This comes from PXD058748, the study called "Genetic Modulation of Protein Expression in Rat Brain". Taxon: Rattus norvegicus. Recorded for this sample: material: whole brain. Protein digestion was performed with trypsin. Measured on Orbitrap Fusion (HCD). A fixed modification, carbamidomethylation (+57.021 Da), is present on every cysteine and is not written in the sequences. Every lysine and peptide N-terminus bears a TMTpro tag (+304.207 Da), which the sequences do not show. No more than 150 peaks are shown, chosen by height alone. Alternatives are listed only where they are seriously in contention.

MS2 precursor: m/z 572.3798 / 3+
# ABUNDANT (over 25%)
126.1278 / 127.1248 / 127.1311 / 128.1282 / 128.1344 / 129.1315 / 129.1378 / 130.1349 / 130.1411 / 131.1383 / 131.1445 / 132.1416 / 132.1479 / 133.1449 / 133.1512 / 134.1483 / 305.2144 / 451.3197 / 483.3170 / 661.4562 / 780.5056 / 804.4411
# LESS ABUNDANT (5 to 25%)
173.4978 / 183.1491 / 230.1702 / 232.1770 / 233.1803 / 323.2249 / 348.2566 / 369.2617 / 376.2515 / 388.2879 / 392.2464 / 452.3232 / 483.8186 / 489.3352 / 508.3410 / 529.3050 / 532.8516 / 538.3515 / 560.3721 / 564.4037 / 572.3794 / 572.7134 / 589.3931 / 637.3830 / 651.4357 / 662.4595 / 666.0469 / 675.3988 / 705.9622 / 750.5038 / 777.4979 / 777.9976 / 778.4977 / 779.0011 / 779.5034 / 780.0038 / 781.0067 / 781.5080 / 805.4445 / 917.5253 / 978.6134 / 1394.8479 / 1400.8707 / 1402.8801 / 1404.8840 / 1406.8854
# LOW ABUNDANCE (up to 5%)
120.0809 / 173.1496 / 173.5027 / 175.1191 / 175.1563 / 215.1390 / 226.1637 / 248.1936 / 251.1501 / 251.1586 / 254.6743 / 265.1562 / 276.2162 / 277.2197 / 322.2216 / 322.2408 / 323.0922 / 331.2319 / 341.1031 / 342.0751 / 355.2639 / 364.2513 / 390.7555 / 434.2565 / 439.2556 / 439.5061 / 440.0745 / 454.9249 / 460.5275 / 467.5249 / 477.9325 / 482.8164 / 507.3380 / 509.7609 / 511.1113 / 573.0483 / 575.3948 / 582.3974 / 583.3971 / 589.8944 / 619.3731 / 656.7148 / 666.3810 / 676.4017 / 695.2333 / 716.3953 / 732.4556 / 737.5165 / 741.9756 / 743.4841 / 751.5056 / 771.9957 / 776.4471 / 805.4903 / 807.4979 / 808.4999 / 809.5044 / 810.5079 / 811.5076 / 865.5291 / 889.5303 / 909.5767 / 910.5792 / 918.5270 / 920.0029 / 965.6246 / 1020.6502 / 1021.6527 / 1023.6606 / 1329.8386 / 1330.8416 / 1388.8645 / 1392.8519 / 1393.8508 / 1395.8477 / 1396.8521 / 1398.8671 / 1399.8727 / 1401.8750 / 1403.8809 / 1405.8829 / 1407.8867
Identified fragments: reporter ion at 126.1278, reporter ion at 127.1248, reporter ion at 127.1311, reporter ion at 128.1282, reporter ion at 128.1344, reporter ion at 129.1315, reporter ion at 129.1378, reporter ion at 130.1349, reporter ion at 130.1411, reporter ion at 131.1383, reporter ion at 131.1445, reporter ion at 132.1416, reporter ion at 132.1479, reporter ion at 133.1449, reporter ion at 133.1512, reporter ion at 134.1483, y1++ at 226.1637, tag ion at 305.2144, b1++ at 369.2617, y1 at 451.3197, y1 isotope at 452.3232, b3++ at 483.3170, b3++ isotope at 483.8186, b4++ at 532.8516, y2 at 538.3515, prec+++ at 572.3794, prec+++ isotope at 572.7134, prec+++ 2nd isotope at 573.0483, b5++ at 589.3931, b5++ isotope at 589.8944, y3 at 651.4357, b1 at 737.5165, y4 at 750.5038, y4 isotope at 751.5056, y5 at 865.5291, b3 at 965.6246, y6 at 978.6134
Candidate sequences:
1. KLDVLSK (0.99)
Chemical formula: C60[13C]21H142N12[15N]6O20
Calculated mass: 1714.1174 Da
Share of listed intensity explained: 68%
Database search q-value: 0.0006
Source protein: Ankyrin repeat domain containing 50 (Ankrd50, F1LWB9)
Residues: 388-394